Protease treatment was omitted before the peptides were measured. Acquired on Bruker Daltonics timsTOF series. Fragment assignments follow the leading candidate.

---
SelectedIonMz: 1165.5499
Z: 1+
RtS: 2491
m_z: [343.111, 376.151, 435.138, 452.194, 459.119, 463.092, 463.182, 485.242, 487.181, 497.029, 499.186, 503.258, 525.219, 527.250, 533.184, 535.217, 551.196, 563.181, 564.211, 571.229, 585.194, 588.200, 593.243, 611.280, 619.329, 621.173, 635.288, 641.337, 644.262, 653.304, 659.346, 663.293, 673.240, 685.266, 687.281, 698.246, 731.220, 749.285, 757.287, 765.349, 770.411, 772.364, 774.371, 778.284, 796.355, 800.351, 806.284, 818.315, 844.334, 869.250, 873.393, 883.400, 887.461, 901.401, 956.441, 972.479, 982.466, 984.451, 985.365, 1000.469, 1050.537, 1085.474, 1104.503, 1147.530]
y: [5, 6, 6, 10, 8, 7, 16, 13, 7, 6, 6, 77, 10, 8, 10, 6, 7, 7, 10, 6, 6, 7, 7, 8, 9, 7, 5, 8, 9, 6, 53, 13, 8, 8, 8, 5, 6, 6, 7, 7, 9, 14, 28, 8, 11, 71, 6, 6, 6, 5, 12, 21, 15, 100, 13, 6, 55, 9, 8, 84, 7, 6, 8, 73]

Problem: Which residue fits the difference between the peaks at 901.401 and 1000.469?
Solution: The residue matching the gap of 99.068 is valine (V), residue mass 99.068.

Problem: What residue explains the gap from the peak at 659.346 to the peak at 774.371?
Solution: They sit 115.025 apart, and that matches aspartate (D) (residue mass 115.027).

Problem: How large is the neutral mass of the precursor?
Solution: 1164.543 Da; that is (m/z − 1.00728) times 1.

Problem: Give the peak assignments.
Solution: y4 503.258 | y6 +GV 659.346 | y7 +D 774.371 | y8 +L 887.461 | b6 663.293 | b7 +H 800.351 | b8 +T 901.401 | b9 +V 1000.469 | y4-H2O 485.242 | y6-H2O 641.337 | b8-H2O 883.400 | b9-H2O 982.466 | a7 772.364 | a8 873.393 | a9 972.479 | precursor-H2O 1147.530

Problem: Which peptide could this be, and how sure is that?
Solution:
1) DYLDGVHTVF: 0.99

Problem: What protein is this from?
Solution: Peptidyl-prolyl cis-trans isomerase-like 4 (PPIL4, Q8WUA2), residues 117 to 126.